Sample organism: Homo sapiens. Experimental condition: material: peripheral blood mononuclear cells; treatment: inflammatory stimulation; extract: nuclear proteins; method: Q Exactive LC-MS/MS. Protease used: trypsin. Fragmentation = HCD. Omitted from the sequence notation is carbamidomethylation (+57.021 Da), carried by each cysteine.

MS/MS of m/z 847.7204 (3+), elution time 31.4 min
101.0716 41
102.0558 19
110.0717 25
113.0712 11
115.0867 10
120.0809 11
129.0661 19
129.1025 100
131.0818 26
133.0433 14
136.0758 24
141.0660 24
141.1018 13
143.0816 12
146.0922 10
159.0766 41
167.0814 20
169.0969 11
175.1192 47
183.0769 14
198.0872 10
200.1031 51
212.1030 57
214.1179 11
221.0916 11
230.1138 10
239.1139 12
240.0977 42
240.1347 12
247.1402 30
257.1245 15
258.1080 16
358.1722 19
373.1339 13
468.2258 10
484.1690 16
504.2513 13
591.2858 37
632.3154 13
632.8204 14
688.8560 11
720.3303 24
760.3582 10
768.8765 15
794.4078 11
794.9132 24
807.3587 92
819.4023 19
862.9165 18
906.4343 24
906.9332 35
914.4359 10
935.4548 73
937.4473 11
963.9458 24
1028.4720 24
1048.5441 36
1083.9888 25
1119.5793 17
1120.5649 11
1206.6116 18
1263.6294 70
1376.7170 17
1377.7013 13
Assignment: ASAQQEN[Deamidated]SSTCIGSAIKSESGNSAR
Confidence: very high
Close rivals: n/a
Chemical formula: C98H165N33O44S
Theoretical neutral mass: 2540.1409 Da
Precursor mass error: -0.6 ppm
Intensity explained: 70%
Backbone bonds with an ion: 20 of 24
From protein: CDKN2A-interacting protein (CDKN2AIP, Q9NXV6)
Location: 168-192
Taxon: Homo sapiens
Neutral mass: 2540.139 Da
Peaks accounted for:
- 807.3587: y8
- 935.4548: y9
- 1263.6294: y13
- 212.1030: b3-H2O
- 200.1031: internal AQ
- 175.1192: y1
- 240.0977: internal QE-H2O
- 101.0716: imm(Q)
- 159.0766: b2
- 591.2858: y6
- 1048.5441: y10
- 906.9332: y18++ M+1
- 131.0818: a2
- 1083.9888: y21-NH3++
- 963.9458: y19++
- 906.4343: y18++
- 1028.4720: y20++
- 141.0660: b2-H2O
- 720.3303: y7
- 358.1722: b4
- 819.4023: y16++
- 102.0558: imm(E)
- 1206.6116: y12
- 862.9165: y17++
- 1119.5793: y11
- 1376.7170: y14
- 258.1080: internal QE
- 768.8765: y15++
- 257.1245: internal QQ
- 632.8204: y13++ M+1
- 133.0433: imm(C(cam))
- 632.3154: y13++
- 504.2513: y5
- 373.1339: internal QEN[Deamidated]
- 688.8560: y14++
- 468.2258: y9++
- 230.1138: b3
- 760.3582: y15-NH3++